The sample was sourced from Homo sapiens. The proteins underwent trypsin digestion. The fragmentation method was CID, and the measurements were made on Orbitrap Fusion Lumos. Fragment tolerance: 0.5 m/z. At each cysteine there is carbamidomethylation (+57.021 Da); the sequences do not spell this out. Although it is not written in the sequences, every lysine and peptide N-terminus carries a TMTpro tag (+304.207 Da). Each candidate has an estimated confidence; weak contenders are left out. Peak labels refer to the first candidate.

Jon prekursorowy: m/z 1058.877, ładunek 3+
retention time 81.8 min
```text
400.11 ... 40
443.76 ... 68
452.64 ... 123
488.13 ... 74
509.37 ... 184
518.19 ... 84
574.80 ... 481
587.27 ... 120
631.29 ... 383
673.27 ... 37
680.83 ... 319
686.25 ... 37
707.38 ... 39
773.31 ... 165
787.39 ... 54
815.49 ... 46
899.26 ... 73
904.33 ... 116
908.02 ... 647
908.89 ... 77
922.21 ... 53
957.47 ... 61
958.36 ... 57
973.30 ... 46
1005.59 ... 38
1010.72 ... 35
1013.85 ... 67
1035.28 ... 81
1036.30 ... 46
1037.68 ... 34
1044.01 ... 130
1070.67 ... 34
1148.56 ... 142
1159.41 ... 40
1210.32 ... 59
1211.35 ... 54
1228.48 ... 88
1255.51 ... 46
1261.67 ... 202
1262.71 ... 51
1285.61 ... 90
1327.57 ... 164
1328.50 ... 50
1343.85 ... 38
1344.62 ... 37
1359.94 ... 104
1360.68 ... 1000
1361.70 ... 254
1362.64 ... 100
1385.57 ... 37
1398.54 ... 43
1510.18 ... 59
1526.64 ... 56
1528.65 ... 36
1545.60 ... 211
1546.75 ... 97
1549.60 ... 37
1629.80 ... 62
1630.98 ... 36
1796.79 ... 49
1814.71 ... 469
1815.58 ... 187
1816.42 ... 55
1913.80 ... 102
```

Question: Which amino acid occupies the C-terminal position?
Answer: The residue is arginine (R).

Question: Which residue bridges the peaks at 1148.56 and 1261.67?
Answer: Measured gap 113.11 versus residue mass 113.08: a match to leucine or isoleucine (L/I).

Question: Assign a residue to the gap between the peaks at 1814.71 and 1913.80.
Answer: The match is valine (V): gap 99.09, residue mass 99.07.

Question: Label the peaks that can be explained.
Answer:
488.13,y4
587.27,y5
686.25,y6
787.39,y7
973.30,y8
1159.41,y10
1545.60,y14
773.31,y14^2
1814.71,y17
908.02,y17^2
1913.80,y18
957.47,y18^2
1013.85,y19^2
1070.67,y20^2
707.38,b4
922.21,b6
1035.28,b7
518.19,b7^2
1148.56,b8
574.80,b8^2
1261.67,b9
631.29,b9^2
1360.68,b10
680.83,b10^2
1629.80,b13
400.11,y3-17
1228.48,y11-18
904.33,b6-18
1285.61,y24^2 or b22-18^2
1036.30,b7 13C
1262.71,b9 13C
1546.75,y14 13C
1630.98,b13 13C
1815.58,y17 13C

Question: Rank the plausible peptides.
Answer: EDGTQSLIIVPATPSDSGEWTVVAQNR
Match probability: 0.99
Runners-up: none close

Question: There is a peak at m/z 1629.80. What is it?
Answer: m/z 1629.80 represents b13, namely the first 13 residues (EDGTQSLIIVPAT), charge 1+.

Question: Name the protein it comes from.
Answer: Titin (TTN, Q8WZ42), residues 1509 to 1535.

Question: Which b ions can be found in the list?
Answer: b4, b6, b7, b8, b9, b10 and b13.